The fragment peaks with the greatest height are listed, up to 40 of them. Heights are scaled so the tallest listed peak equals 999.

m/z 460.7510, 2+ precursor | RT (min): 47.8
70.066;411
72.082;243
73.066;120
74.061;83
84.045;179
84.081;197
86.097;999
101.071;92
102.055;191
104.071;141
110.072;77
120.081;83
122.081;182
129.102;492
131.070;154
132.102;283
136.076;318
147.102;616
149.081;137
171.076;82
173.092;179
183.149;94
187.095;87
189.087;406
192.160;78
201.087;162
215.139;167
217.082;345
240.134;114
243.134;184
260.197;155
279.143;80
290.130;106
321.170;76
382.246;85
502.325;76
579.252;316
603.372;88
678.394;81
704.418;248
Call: SETTLEKL
Est. probability: 80%
Alternative assignments: TSETLEKL, probability 15%
The fragments do not clearly separate these candidates.
Measured neutral mass: 919.487 Da
Marked peaks (best match): [(132.102, "y1"), (260.197, "y2"), (502.325, "y4"), (603.372, "y5"), (704.418, "y6"), (217.082, "b2"), (189.087, "a2"), (74.061, "immonium T"), (84.045, "immonium E-H2O"), (84.081, "immonium K-NH3"), (86.097, "immonium L/I"), (102.055, "immonium E")]

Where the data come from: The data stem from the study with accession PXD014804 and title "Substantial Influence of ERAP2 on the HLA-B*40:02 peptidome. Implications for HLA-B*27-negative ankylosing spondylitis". Species: Homo sapiens. The study asks how the aminopeptidase ERAP2 shapes the peptide repertoire presented by HLA-B*40:02, an MHC class I allele linked to ankylosing spondylitis. HLA-B*40:02-bound peptides from wild-type and CRISPR ERAP2-knockout C1R-B*40:02 transfectant cells were compared by label-free quantitative LC-MS/MS, with three independent preparations per cell line. Prep note: protease digestion skipped. Fragmentation: HCD; instrument: Q Exactive.